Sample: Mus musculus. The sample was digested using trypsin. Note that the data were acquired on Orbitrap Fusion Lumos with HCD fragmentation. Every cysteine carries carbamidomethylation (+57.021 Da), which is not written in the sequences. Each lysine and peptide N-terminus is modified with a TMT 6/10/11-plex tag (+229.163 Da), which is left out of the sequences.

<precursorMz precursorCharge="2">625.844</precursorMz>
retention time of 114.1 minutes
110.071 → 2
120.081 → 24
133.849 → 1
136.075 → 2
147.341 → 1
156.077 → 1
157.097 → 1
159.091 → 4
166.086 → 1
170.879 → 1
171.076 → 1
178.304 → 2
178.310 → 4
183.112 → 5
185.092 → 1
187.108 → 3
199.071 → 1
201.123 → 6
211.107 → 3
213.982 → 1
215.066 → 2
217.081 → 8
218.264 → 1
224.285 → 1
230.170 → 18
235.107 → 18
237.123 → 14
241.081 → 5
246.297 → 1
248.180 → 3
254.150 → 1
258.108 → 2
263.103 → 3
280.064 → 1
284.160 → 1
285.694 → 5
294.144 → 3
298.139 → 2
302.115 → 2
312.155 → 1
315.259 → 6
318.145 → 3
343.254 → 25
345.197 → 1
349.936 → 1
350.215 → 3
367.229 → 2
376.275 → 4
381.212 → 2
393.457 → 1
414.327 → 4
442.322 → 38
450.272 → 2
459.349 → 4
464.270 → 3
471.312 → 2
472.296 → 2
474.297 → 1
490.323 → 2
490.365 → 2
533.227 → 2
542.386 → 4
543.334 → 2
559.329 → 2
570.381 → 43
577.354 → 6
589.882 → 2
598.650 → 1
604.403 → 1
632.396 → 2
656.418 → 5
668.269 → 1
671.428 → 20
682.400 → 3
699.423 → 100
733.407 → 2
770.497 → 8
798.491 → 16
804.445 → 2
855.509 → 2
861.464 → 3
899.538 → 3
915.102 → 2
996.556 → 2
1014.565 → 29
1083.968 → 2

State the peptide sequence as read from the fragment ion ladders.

The uncharged mass of the precursor at m/z 625.844 (2+) is 1249.673 Da.

Here is the b series, read from the N-terminus and starting from a proton (1.007):
b1 343.254: +342.247 = L/I with the terminal +229.16
b2 442.322: +99.068 = V
b3 570.381: +128.059 = Q
b4 699.423: +129.042 = E
b5 798.491: +99.068 = V
b6 899.538: +101.047 = T
b7 1014.565: +115.027 = D
From: last b ion; to: whole peptide (MH+ - H2O); difference: 218.11 = possibly A + F

Result: LVQEVTD{218.11}, incomplete where a mass is shown. L = Leu or Ile.

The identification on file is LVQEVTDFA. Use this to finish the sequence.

FA accounts for the 218.11 gap (calc. 218.106).
Calculated mass 1249.676 Da; observed 1249.673 Da.

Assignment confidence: very strong
Fragment ions: 120.081: imm F, 183.112: VT-H2O internal, 199.071: TD-H2O internal, 201.123: VT internal, 217.081: TD internal, 230.170: cleaved tag, 235.107: DF-CO internal, 237.123: y2, 258.108: QE internal, 263.103: DF internal, 315.259: a1, 343.254: b1, 414.327: a2, 442.322: b2, 542.386: a3, 570.381: b3, 671.428: a4, 682.400: b4-NH3, 699.423: b4, 770.497: a5, 798.491: b5, 899.538: b6, 996.556: b7-H2O, 1014.565: b7